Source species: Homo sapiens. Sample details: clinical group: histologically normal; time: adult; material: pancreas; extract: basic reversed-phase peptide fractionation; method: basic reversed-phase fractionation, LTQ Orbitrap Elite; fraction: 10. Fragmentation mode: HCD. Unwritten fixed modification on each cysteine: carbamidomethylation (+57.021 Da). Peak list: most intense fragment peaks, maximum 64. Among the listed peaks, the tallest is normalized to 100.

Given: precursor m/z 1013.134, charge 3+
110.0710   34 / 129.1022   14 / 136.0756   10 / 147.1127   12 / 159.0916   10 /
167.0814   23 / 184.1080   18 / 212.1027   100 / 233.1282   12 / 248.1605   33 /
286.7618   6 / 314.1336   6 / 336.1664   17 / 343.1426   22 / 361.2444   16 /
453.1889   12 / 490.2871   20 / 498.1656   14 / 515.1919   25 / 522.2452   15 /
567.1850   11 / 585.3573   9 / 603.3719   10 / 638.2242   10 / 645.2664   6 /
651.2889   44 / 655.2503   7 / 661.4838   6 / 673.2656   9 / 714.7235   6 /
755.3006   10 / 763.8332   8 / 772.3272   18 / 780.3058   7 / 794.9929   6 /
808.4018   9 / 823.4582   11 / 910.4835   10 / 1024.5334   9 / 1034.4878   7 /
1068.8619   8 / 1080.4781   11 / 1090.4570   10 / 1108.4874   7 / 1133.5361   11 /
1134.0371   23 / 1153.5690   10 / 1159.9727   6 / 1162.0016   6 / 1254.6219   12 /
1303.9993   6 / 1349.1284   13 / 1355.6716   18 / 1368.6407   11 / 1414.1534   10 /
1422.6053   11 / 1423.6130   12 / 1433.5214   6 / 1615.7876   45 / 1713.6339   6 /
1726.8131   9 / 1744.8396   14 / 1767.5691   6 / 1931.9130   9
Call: PNMGDSAVPTHWEPYTTENSGYLEITK
Certainty: secure
Formula: C134H197N33O46S | Theoretical neutral mass: 3036.3811 Da | Protein's organism: Homo sapiens | Order not fixed by the main ion series: P1-N2, G4-D5, S6-A7, P9-T10, H11-W12, P14-Y15, G21-Y22
Peak annotations:
* 110.0710 = immonium H
* 129.1022 = y1-H2O
* 136.0756 = immonium Y
* 147.1127 = y1
* 159.0916 = immonium W
* 184.1080 = a2
* 212.1027 = b2
* 248.1605 = y2
* 336.1664 = int(PTH)
* 343.1426 = b3
* 361.2444 = y3
* 453.1889 = int(HWE)
* 490.2871 = y4
* 498.1656 = b5-NH3
* 515.1919 = b5
* 522.2452 = int(PTHW)
* 585.3573 = y5-H2O
* 603.3719 = y5
* 645.2664 = a7
* 651.2889 = int(PTHWE)
* 655.2503 = b7-H2O
* 673.2656 = b7
* 755.3006 = b8-NH3
* 772.3272 = b8
* 808.4018 = y14(2+)
* 823.4582 = y7
* 910.4835 = y8
* 1024.5334 = y9
* 1034.4878 = y17(2+)
* 1090.4570 = b11-NH3
* 1133.5361 = y19(2+)
* 1134.0371 = y19(2+) 13C
* 1153.5690 = y10
* 1254.6219 = y11
* 1355.6716 = y12
* 1422.6053 = b13
* 1423.6130 = b13 13C
* 1615.7876 = y14
* 1726.8131 = y15-H2O
* 1744.8396 = y15